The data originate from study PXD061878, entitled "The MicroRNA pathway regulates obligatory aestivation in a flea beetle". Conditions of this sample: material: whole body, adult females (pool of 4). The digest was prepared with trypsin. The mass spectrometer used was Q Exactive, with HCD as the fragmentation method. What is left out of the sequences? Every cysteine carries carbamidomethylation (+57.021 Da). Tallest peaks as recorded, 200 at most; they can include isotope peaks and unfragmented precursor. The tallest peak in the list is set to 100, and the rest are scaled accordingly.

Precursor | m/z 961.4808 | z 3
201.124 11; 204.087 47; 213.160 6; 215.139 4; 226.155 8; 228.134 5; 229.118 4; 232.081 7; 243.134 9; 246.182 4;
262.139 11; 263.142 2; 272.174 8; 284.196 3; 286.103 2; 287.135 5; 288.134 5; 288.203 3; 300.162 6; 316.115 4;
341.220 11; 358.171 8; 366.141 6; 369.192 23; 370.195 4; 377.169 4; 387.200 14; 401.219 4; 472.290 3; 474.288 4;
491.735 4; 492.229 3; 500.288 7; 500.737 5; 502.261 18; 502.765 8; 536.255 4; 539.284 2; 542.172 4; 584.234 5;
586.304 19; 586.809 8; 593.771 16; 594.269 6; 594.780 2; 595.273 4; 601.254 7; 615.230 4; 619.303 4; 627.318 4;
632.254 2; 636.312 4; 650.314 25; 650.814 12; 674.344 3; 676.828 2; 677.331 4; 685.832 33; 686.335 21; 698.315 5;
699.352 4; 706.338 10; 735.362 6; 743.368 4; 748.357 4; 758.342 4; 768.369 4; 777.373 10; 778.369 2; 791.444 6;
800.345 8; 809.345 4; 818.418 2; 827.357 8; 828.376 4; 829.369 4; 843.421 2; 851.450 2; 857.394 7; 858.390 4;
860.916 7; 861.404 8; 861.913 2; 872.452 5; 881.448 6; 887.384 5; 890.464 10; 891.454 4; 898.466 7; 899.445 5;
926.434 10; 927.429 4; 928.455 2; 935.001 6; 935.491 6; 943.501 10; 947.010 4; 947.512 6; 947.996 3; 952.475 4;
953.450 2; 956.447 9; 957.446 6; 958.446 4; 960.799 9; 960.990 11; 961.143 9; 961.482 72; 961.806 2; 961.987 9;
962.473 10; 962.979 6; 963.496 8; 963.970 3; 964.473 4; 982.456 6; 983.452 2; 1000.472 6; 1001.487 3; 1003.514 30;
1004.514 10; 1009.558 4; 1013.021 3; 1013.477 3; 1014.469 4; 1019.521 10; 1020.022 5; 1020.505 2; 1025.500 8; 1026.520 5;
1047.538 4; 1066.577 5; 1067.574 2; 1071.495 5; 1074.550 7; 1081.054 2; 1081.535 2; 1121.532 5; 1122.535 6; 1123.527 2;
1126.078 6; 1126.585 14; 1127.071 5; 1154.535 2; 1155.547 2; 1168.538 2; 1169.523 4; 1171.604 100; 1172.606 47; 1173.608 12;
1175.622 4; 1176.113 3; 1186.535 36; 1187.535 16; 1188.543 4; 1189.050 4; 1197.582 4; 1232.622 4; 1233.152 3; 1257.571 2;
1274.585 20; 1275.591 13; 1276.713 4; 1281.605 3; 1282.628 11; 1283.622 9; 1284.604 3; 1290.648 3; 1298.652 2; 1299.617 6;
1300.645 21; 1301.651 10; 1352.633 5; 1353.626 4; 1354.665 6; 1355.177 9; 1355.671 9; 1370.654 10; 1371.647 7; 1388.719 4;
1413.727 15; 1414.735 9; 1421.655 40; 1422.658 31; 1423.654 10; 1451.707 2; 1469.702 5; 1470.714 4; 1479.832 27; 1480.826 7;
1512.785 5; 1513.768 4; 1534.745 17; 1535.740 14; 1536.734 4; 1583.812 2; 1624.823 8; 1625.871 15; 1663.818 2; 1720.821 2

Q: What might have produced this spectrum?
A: ATNAGGEAQSIADIAVIEPAPDSMVEVVK - fairly high

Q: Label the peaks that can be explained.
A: y2 at 246.182; y4 at 474.288; y9 at 1003.514; y9++ at 502.261; y10 at 1074.550; y11 at 1171.604; y11++ at 586.304; y12 at 1300.645; y13 at 1413.727; y14 at 1512.785; y26++ at 1298.652; b3 at 287.135; b4 at 358.171; b7 at 601.254; b9 at 800.345; b10 at 887.384; b11 at 1000.472; b12 at 1071.495; b13 at 1186.535; b14 at 1299.617; b15 at 1370.654; y12-H2O at 1282.628; b7-NH3 at 584.234; b11-H2O at 982.456; b14-H2O at 1281.605; b15-H2O at 1352.633; b16-H2O at 1451.707; parent+++ at 961.482; int. IAV at 284.196; y9++ isotope at 502.765; y11++ isotope at 586.809; b11-H2O isotope at 983.452; y9 isotope at 1004.514; y11 isotope at 1172.606; y11 2nd isotope at 1173.608; b13 isotope at 1187.535; b13 2nd isotope at 1188.543; y12-H2O isotope at 1283.622; y12 isotope at 1301.651; b15-H2O isotope at 1353.626; b15 isotope at 1371.647; y13 isotope at 1414.735
Likely interfering peptide: ADEFAGDALTLYWQPPK (2+), giving b3 at 316.115; y3 at 341.220; y6 at 818.418; y12 at 1388.719